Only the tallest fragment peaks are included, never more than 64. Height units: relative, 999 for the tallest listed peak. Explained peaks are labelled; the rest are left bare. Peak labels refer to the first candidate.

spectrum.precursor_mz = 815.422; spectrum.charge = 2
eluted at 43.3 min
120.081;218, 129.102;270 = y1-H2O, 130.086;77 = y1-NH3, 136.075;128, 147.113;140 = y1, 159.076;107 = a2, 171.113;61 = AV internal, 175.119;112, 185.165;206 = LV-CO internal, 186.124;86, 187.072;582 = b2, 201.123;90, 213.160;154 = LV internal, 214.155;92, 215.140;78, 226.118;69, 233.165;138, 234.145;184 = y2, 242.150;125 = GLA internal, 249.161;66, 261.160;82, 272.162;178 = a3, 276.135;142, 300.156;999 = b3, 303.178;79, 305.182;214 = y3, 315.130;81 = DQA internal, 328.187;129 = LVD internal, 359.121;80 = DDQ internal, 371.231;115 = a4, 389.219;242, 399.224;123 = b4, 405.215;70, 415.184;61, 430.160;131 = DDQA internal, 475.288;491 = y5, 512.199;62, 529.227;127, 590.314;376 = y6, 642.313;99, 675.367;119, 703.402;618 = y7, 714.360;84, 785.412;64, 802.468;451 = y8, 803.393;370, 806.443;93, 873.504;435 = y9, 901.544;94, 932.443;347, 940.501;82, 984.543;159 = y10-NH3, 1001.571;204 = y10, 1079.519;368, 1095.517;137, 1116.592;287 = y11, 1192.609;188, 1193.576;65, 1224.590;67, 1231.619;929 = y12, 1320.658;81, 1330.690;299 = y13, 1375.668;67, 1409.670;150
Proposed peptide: GELVDDQAVLDGLASK (very high)
Modifications: none
Monoisotopic mass: 1628.8257 Da
Matched intensity: 65%
Cleavages seen: 13 of 15
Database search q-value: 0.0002
From protein: D-3-phosphoglycerate dehydrogenase (pdxB, B0MCE6)
Protein's organism: Anaerostipes caccae
Measured neutral mass: 1628.829 Da
Order taken from the database: G1-E2, G12-L13

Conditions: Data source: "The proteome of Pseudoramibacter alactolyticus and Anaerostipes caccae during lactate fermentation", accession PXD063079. Organisms in this study: Anaerostipes caccae and Pseudoramibacter alactolyticus. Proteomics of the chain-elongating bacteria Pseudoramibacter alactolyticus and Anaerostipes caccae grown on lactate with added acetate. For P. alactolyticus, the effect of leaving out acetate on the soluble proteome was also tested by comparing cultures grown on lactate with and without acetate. Mid-exponential cell pellets lysed by bead beating in deoxycholate/B-PER, TCA precipitation, reduction/alkylation, trypsin digestion, C18 tip cleanup; label-free nanoLC-MS/MS on Q Exactive, C18, positive mode, Top10 DDA. The sample: material: cells; time: mid-exponential phase. Digestion was done with trypsin. Instrument: Q Exactive (fragmentation by HCD).